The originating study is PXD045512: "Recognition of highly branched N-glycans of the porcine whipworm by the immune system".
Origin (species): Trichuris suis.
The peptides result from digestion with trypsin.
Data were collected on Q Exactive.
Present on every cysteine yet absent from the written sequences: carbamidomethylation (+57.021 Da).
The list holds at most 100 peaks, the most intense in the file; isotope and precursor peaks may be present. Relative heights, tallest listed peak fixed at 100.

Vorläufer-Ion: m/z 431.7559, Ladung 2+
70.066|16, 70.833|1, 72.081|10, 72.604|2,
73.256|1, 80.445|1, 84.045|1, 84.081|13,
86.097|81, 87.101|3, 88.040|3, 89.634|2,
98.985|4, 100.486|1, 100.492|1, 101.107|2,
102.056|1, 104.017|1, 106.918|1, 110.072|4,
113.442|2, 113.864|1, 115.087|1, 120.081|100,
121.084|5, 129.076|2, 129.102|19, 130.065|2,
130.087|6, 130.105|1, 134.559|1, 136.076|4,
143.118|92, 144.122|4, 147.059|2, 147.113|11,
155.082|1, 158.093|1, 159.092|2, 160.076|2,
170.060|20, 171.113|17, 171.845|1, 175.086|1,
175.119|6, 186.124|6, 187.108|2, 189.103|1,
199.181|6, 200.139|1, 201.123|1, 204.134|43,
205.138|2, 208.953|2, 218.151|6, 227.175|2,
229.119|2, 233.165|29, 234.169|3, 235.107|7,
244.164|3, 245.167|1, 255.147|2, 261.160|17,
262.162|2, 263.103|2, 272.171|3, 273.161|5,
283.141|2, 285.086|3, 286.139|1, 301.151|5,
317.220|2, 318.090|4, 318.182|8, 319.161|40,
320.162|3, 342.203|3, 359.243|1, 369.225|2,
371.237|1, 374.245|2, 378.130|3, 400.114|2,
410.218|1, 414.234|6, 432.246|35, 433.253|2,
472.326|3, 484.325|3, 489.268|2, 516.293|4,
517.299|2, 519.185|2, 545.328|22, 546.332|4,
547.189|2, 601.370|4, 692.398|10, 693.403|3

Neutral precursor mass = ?
Multiplying (m/z − 1.00728) by 2 gives a neutral mass of 861.497 Da.

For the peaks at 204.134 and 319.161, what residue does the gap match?
The match is aspartate (D): gap 115.027, residue mass 115.027.

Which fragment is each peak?
y1 147.113
y2 204.134
y3 319.161
y5 545.328
y6 692.398
b2 171.113
b3 318.182
y1-H2O 129.102
y1-NH3 130.087
y2-H2O 186.124
y2-NH3 187.108
y3-H2O 301.151
y4-H2O 414.234
a2 143.118
int(LI-CO) 199.181
int(ID-CO) 201.123
int(LI) 227.175
int(ID) 229.119
int(LF-CO) 233.165
int(LF) 261.160
int(IDG) 286.139
int(LID) 342.203
int(LFL) 374.245
int(FLID) 489.268
imm. K-NH3 84.081
imm. L/I 86.097
imm. D 88.040
imm. K 101.107
imm. F 120.081
imm. L/I iso1 87.101
imm. F iso1 121.084
y1-H2O iso1 130.105
a2 iso1 144.122
y2 iso1 205.138
int(LF-CO) iso1 234.169
int(LF) iso1 262.162
y3 iso1 320.162
y5 iso1 546.332
y6 iso1 693.403

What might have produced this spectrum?
GLFLIDGK
Confidence: highly likely

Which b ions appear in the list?
b2 and b3.